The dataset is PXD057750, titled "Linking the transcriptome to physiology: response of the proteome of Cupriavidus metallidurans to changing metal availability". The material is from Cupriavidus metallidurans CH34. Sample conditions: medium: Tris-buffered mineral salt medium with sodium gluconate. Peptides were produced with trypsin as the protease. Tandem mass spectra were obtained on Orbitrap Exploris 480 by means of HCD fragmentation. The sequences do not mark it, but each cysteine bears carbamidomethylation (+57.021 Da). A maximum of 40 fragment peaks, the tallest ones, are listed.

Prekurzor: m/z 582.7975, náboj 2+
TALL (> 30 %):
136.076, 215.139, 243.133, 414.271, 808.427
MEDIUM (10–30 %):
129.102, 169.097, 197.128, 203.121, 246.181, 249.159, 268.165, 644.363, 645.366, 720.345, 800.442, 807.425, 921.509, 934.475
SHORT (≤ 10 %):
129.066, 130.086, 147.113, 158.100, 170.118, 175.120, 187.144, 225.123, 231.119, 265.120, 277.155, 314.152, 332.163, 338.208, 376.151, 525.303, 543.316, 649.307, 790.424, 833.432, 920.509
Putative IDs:
1. MVTIATNMAGR [99%]
PTMs: none | Elemental formula: C47H85N15O15S2 | Bonds covered: 5 of 10 | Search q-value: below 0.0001 | Protein match: Protein translocase subunit SecA (secA, Q1LIN6) | Organism: Cupriavidus metallidurans | Order taken from the database: M1-V2, T6-G10
Ions assigned:
720.345,y7
203.121,a2
934.475,y9
649.307,y6
833.432,y8
231.119,b2
314.152,b3-H2O
332.163,b3
175.120,y1
Likely co-fragmented peptide: EIIYTEPAVK (2+), giving y1 147.113, b2 243.133, y2 246.181, y4 414.271, y5 543.316, y6 644.363, y7 807.425, y8 920.509